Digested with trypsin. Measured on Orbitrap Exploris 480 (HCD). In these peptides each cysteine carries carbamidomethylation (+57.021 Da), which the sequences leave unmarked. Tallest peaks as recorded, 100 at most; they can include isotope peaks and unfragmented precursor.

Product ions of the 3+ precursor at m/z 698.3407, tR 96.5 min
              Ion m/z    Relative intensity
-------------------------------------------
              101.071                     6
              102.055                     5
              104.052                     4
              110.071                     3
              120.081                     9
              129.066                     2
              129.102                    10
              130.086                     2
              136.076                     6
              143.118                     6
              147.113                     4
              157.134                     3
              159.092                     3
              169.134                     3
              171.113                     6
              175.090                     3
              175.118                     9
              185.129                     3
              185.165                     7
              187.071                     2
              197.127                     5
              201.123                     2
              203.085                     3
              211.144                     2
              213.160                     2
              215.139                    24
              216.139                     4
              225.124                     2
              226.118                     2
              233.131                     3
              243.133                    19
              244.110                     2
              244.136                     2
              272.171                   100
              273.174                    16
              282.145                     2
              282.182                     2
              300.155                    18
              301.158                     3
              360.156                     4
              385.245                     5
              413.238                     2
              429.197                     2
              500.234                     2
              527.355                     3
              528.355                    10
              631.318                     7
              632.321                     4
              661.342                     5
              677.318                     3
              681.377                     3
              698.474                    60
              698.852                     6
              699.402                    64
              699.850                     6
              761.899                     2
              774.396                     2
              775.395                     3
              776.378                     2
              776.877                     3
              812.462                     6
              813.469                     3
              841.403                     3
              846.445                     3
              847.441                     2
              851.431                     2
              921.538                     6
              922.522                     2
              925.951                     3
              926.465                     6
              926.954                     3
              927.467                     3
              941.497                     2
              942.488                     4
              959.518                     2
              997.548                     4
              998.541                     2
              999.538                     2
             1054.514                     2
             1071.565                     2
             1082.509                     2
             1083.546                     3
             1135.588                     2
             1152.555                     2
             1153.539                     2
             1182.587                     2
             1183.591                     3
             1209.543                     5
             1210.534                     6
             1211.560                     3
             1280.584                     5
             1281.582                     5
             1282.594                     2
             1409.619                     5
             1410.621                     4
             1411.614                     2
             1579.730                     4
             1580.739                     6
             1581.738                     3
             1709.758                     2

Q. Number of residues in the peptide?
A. A total of 19 residues.

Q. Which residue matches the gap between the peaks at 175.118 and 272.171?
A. With a residue mass of 97.053, proline (P) matches the gap of 97.053.

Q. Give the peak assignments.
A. 175.118 (y1 +R); 272.171 (y2 +P); 631.318 (y5 +PFD); 846.445 (y7 +SK); 776.378 (y14++); 925.951 (y17++ +GLE); 243.133 (b2 +IE); 300.155 (b3 +G); 413.238 (b4 +L); 225.124 (b2-H2O); 282.145 (b3-H2O); 215.139 (a2); 385.245 (a4); 101.071 (internal-AG-CO); 129.066 (internal-AG); 143.118 (internal-GL-CO); 171.113 (internal-GL); 187.071 (internal-EG); 201.123 (internal-LS); 360.156 (internal-PFD); 429.197 (internal-EGLE); 102.055 (imm E); 120.081 (imm F); 136.076 (imm Y); 244.136 (b2 13C); 273.174 (y2 13C); 301.158 (b3 13C); 632.321 (y5 13C); 776.877 (y14++ 13C); 847.441 (y7 13C)

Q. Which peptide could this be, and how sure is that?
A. IEGLEAGADDYLSKPFDPR (99%)

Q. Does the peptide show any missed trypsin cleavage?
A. It has none.

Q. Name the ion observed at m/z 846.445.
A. The peak at m/z 846.445 is assigned to y7, which represents the last 7 residues (SKPFDPR), charge 1+.

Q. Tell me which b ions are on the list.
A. b2, b3 and b4.